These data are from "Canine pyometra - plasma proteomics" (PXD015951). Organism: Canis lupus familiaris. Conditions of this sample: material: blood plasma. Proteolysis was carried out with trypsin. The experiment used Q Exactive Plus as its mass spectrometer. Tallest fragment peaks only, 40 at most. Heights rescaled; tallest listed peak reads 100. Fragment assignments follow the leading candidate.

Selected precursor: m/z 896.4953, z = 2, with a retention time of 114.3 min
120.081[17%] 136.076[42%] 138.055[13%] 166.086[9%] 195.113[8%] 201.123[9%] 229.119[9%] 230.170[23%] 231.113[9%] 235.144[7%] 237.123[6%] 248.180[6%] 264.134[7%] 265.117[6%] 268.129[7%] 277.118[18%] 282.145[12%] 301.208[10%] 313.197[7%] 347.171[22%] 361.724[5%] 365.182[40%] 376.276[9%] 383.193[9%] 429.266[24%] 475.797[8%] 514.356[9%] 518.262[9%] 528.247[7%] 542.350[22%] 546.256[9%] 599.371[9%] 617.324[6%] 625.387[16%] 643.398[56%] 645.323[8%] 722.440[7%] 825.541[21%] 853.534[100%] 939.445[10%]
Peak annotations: 166.086 is y1+ +F, 939.445 is y8+, 301.208 is b1+ +(tmt)-A, 429.266 is b2+ +Q, 542.350 is b3+ +L, 643.398 is b4+ +T, 853.534 is b6+ +PL, 277.118 is y2-H2O+, 625.387 is b4-H2O+, 722.440 is b5-H2O+, 514.356 is a3+, 825.541 is a6+, 195.113 is int(PP), 201.123 is int(VE-CO), 229.119 is int(VE), 237.123 is int(TY-CO), 264.134 is int(PPS-H2O), 265.117 is int(TY), 282.145 is int(PPS), 383.193 is int(PPST), 546.256 is int(PPSTY), 645.323 is int(PPSTYV), 120.081 is imm(F), 136.076 is imm(Y), 230.170 is intact tag
Best match: (tmt)-AQLTPLPPSTYVEF
Match probability: 0.80
Observed mass: 1790.976 Da